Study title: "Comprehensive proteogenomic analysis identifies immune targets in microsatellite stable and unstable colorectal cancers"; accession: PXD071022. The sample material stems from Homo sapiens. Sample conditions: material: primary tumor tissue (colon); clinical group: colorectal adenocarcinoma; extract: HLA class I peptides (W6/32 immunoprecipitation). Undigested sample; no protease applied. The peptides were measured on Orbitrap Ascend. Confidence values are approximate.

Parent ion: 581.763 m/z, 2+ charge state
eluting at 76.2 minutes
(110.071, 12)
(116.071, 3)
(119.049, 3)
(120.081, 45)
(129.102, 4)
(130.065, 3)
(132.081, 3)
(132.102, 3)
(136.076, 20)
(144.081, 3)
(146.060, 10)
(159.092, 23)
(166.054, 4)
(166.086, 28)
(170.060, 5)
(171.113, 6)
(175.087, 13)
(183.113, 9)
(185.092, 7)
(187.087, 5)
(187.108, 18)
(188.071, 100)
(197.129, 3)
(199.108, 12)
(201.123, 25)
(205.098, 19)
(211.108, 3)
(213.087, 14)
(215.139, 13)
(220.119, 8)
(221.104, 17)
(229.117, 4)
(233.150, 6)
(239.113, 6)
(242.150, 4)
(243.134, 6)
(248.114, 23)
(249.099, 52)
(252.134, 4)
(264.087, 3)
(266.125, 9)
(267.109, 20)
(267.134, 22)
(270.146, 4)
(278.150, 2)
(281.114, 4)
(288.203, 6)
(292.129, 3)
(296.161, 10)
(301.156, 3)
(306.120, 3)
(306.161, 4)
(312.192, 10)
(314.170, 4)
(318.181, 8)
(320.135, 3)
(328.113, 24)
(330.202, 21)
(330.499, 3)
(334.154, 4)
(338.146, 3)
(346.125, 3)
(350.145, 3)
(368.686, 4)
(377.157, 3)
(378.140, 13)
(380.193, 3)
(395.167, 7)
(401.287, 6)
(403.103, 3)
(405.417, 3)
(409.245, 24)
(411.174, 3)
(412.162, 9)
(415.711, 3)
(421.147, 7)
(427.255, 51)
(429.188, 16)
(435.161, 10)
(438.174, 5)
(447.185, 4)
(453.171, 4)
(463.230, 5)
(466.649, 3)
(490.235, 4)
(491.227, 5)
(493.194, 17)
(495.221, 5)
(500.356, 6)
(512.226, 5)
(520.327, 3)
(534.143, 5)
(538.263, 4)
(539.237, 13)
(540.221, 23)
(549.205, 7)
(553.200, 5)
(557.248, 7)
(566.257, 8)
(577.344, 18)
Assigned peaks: y1 +F 166.086, y2 +D 281.114, y4 +PD 493.194, b2 +QH 266.125, b3 +Y 429.188, b4 +Q 557.248, b2-H2O 248.114, b2-NH3 249.099, b3-H2O 411.174, b3-NH3 412.162, b4-H2O 539.237, b4-NH3 540.221, int. PDD 328.113, Imm-H 110.071, Imm-F 120.081, Imm-Y 136.076
Leading candidate: QHYQIPDDF
How sure: 0.99
Other possibilities: -
Chemical formula: C53H71N13O17
Calculated mass: 1161.5091 Da
Matched intensity: 29%
Cleavages seen: 6 of 8
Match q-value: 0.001
Protein: E3 ubiquitin-protein ligase TRIM33 (TRIM33, Q9UPN9)
Location: 1016-1024
Taxon: Homo sapiens
Observed mass: 1161.511 Da
Stretches of unproven order: Q1-H2, P6-D7